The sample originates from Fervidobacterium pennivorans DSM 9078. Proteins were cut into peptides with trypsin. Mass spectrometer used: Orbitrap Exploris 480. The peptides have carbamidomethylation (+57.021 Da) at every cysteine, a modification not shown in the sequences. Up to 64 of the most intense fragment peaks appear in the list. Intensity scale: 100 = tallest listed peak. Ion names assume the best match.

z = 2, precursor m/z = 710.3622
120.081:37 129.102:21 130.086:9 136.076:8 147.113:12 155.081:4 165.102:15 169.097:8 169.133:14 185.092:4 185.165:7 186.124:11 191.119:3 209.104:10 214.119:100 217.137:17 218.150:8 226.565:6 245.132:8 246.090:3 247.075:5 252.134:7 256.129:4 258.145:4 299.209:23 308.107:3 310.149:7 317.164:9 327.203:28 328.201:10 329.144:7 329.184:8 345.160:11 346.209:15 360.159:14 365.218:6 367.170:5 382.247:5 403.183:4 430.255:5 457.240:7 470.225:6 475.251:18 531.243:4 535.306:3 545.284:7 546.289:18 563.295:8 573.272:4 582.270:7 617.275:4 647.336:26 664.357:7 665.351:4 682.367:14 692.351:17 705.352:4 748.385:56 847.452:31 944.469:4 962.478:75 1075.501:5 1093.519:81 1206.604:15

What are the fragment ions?
147.113 (y(1)) | 218.150 (y(2)) | 346.209 (y(3)) | 475.251 (y(4)) | 546.289 (y(5)) | 647.336 (y(6)) | 748.385 (y(7)) | 847.452 (y(8)) | 962.478 (y(9)) | 1093.519 (y(10)) | 1206.604 (y(11)) | 214.119 (b(3)) | 327.203 (b(4)) | 573.272 (b(6)) | 129.102 (y(1)-H2O) | 130.086 (y(1)-NH3) | 329.184 (y(3)-NH3) | 457.240 (y(4)-H2O) | 944.469 (y(9)-H2O) | 1075.501 (y(10)-H2O) | 186.124 (a(3)) | 299.209 (a(4)) | 217.137 (int(IM-CO)) | 245.132 (int(IM)) | 247.075 (int(MD)) | 329.144 (int(AEQ)) | 360.159 (int(IMD)) | 403.183 (int(TTAE))

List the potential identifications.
{"GGVIMDVTTAEQAK": 0.99}